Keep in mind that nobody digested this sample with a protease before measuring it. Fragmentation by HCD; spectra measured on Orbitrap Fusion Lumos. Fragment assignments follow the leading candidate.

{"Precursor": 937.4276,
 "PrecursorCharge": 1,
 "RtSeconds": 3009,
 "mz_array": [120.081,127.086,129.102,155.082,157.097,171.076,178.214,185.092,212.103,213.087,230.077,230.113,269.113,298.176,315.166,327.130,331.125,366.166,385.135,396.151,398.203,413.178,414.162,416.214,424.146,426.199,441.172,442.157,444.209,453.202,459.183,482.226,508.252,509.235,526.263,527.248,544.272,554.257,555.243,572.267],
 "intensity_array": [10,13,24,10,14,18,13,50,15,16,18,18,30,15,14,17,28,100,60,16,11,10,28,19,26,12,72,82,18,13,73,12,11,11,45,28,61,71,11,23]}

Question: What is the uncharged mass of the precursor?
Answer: 936.420 Da, the result of (m/z minus 1.00728) times 1.

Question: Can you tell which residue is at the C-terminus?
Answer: Tyrosine, Y.

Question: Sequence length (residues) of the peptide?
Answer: The peptide is 9 residues long.

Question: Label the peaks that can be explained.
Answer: {"366.166": "y(3)", "442.157": "b(5)-NH3", "459.183": "b(5)", "441.172": "b(5)-H2O", "554.257": "b(6)-H2O", "544.272": "a(6)", "385.135": "b(4)-NH3", "185.092": "internal-PS", "269.113": "y(2)", "331.125": "internal-TDGG", "572.267": "b(6)", "230.113": "b(2)", "230.077": "internal-DGG", "298.176": "internal-IPS", "157.097": "internal-PS-CO", "555.243": "b(6)-NH3"}

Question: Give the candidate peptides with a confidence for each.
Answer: QTDGGIPSY (confidence 0.99)

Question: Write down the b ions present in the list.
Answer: b2, b5 and b6.

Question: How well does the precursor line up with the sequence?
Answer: We calculate m/z 937.4262, so the error is +1.5 ppm.

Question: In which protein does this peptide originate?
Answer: Terminal uridylyltransferase 4 (TUT4, Q5TAX3), residues 512 to 520.

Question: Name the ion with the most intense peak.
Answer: Assignment for m/z 366.166: y(3), i.e. the last 3 residues (PSY), charge 1+.